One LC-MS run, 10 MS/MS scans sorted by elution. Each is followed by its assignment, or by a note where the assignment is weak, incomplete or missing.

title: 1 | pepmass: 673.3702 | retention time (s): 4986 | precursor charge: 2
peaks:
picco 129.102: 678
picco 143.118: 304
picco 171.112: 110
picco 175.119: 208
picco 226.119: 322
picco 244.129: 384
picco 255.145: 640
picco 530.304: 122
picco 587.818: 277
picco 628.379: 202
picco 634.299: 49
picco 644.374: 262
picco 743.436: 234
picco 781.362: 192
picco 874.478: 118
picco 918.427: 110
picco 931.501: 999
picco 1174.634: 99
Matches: {"AVDKGMVIEQVR as its M+1 isotope": 0.99}
Peak labels: 931.501 = y8 | 244.129 = internal DK | 143.118 = a2 | 587.818 = y10^2+ | 644.374 = y5 | 743.436 = y6 | 175.119 = y1 | 530.304 = y9^2+ | 874.478 = y7 | 171.112 = b2 | 1174.634 = y10

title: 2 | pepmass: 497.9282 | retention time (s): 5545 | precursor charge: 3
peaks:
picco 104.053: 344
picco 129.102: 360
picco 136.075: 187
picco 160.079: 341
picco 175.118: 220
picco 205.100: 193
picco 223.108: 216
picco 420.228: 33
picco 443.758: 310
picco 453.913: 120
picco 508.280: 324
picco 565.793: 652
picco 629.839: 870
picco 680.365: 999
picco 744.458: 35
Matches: {"MTKDELRAELER as its M+1 isotope": 0.99}
Peak labels: 680.365 = y11^2+ | 629.839 = y10^2+ | 565.793 = y9^2+ | 104.053 = Imm-M | 508.280 = y8^2+ | 443.758 = y7^2+ | 175.118 = y1 | 205.100 = a2 | 453.913 = y11^3+ | 420.228 = y10^3+

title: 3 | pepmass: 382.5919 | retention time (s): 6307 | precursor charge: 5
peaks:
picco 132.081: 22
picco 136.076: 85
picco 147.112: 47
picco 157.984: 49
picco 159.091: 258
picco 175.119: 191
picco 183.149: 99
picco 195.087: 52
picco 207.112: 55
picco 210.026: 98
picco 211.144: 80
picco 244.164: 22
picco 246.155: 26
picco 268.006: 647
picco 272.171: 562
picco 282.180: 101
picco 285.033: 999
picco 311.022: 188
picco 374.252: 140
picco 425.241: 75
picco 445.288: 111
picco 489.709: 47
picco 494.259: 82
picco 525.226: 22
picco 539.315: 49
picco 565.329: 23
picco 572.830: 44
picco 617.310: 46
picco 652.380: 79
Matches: {"FGHGGGNVHDALDWAARK as its M+1 isotope": 0.70}
Peak labels: 159.091 = Imm-W | 374.252 = y3 | 445.288 = y4 | 489.709 = b10^2+ | 147.112 = y1 | 525.226 = b11^2+

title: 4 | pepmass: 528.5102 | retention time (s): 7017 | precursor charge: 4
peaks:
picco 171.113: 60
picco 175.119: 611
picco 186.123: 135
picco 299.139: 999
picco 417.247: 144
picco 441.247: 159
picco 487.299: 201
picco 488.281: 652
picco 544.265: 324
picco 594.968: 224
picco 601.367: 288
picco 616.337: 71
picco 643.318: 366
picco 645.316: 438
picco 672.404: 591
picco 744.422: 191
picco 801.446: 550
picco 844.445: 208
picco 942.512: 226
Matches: {"YYGGC(+57.02)EHVDKVEALAIER as its M+2 isotope": 0.90}
Peak labels: 299.139 = a2 | 488.281 = y4 | 175.119 = y1 | 672.404 = y6 | 801.446 = y7 | 601.367 = y5 | 594.968 = y16^3+ | 417.247 = y3

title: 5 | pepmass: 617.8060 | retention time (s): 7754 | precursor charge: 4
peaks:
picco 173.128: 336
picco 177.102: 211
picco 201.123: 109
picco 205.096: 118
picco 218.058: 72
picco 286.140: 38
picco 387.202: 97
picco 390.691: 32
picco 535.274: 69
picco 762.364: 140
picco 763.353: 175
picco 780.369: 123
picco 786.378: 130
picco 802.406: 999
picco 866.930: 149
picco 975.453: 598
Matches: {"GFISIGC(+57.02)EPC(+57.02)TRPVLPNQHER as its M+1 isotope": 0.90}
Peak labels: 802.406 = y13^2+ | 975.453 = y16^2+ | 173.128 = internal IS-CO | 177.102 = a2 | 866.930 = y14^2+ | 762.364 = y6-H2O | 780.369 = y6 | 205.096 = b2 | 201.123 = internal IS | 387.202 = b4-H2O | 218.058 = internal GC(+57.02) | 535.274 = y13^3+ | 390.691 = y6^2+

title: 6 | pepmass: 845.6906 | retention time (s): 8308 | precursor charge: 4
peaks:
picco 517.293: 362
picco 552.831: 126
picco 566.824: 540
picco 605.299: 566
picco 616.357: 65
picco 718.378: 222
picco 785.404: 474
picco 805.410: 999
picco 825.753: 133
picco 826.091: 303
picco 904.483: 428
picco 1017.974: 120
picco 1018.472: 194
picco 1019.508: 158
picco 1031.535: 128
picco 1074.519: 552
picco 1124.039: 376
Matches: {"AIKHGAVLENVVLDANKHADYTDVSLTQNSR as its M+1 isotope": 0.65, "AIKHGAVLENVVINDAKHADYTDVSLTQNSR as its M+1 isotope": 0.20}
Different peptides fit this precursor.
Peak labels, taking the likeliest candidate: 805.410 = y7 | 605.299 = y5 | 1074.519 = y19^2+ | 566.824 = b11^2+ | 904.483 = y8 | 1124.039 = y20^2+ | 517.293 = b10^2+ | 826.091 = b23^3+ M+1 | 718.378 = y6 | 1018.472 = y18^2+ M+1 | 1019.508 = y9 | 825.753 = b23^3+ | 1017.974 = y18^2+ | 616.357 = b12^2+

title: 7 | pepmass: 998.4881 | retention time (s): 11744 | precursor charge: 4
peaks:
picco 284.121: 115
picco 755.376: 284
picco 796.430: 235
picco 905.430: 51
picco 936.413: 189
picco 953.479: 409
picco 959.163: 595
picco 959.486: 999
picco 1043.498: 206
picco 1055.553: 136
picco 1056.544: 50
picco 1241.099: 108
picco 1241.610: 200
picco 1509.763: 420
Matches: {"TKFWEEDPKTYGDIVFQPDALPEEVASTPLSHSQK as its M+1 isotope": 0.40, "TKFWEEDPKTYGDIVFQ(+0.98)PDALPEEVASTPLSHSQK": 0.20}
Either deamidation, or the instrument picked a heavier isotope.
Peak labels, taking the likeliest candidate: 1509.763 = y14 | 953.479 = y18^2+ | 755.376 = y14^2+ | 796.430 = y7 | 1241.610 = b21^2+ M+1 | 936.413 = b7 | 1055.553 = y10 | 1241.099 = b21^2+ | 905.430 = b15^2+

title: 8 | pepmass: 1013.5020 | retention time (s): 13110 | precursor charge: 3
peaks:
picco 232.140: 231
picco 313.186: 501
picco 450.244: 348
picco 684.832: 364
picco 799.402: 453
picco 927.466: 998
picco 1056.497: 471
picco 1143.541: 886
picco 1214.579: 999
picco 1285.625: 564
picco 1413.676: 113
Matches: {"QAIIGSTC(+57.02)HASLELAAQAASEGASYVAFGR as its M+2 isotope": 0.90}
Peak labels: 1214.579 = y12 | 927.466 = y9 | 1143.541 = y11 | 1285.625 = y13 | 313.186 = b3 | 799.402 = y7 | 684.832 = b13^2+ | 450.244 = y4 | 232.140 = y2 | 1413.676 = y14

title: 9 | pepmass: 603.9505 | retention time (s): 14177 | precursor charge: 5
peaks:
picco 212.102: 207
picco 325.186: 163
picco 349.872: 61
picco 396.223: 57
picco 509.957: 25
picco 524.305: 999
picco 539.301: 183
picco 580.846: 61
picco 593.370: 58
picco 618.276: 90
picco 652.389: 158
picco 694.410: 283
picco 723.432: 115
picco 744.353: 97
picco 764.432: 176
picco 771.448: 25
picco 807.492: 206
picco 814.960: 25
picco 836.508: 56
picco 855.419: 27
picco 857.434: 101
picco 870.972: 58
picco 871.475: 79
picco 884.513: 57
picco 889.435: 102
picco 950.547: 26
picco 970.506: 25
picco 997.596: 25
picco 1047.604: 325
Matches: {"DGKVESQLIDFKLPVAIIPNLAIHLNR as its M+2 isotope": 0.80, "DGKVESQLIDFKLPIAVIPNLAIHLNR as its M+2 isotope": 0.05}
Different peptides fit this precursor.
Peak labels, taking the likeliest candidate: 524.305 = y9^2+ | 1047.604 = y9 | 212.102 = internal PN | 539.301 = y4 | 764.432 = b21^3+ | 325.186 = internal IPN | 652.389 = y5 | 723.432 = y6 | 857.434 = b8 | 744.353 = b7 | 871.475 = b16^2+ M+1 | 349.872 = y9^3+ | 580.846 = y10^2+ | 870.972 = b16^2+ | 396.223 = internal PNLA | 836.508 = y7 | 950.547 = y8 | 970.506 = b9

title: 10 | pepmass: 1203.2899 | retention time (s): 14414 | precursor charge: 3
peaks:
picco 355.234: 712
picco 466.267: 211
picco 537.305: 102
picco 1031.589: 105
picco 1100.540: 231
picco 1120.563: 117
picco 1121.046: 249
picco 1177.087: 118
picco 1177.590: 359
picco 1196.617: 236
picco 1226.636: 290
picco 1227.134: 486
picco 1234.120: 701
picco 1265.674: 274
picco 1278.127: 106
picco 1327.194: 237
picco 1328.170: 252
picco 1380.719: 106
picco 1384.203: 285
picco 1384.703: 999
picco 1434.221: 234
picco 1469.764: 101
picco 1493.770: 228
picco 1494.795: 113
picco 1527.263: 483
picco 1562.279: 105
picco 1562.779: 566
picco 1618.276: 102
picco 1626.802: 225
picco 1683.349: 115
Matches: {"QLLQADAVDSIVLSTN(+0.98)DESILDYASSLQNNKIK as its M+1 isotope": 0.90}
Peak labels: 1384.703 = y25^2+ | 355.234 = b3 | 1562.779 = y29^2+ | 1227.134 = y22^2+ | 1527.263 = y28^2+ | 1177.590 = y21^2+ | 1265.674 = y11 | 1121.046 = y20^2+ | 1327.194 = y24^2+ | 1434.221 = y26^2+ | 1493.770 = y13 | 1626.802 = y30^2+ | 466.267 = b4-NH3 | 1683.349 = y31^2+ | 1380.719 = y12 | 1031.589 = y9 | 537.305 = b5-NH3 | 1618.276 = y30-NH3^2+ | 1469.764 = y27^2+

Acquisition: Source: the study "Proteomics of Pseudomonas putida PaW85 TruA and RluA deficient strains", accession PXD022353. This sample is of Pseudomonas putida KT2440 origin. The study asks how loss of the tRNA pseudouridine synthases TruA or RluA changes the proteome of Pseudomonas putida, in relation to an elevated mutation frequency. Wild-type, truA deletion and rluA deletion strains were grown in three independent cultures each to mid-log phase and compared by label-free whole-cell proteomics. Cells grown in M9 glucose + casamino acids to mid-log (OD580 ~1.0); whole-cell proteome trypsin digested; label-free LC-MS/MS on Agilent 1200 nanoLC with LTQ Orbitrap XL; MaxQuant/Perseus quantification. Sample conditions: strain: PaW85 (KT2440 isogenic); material: whole cells; genotype: wild type; medium: M9 glucose + casamino acids; time: mid-log phase. The sample was digested using trypsin. What were the spectra measured on? LTQ Orbitrap XL.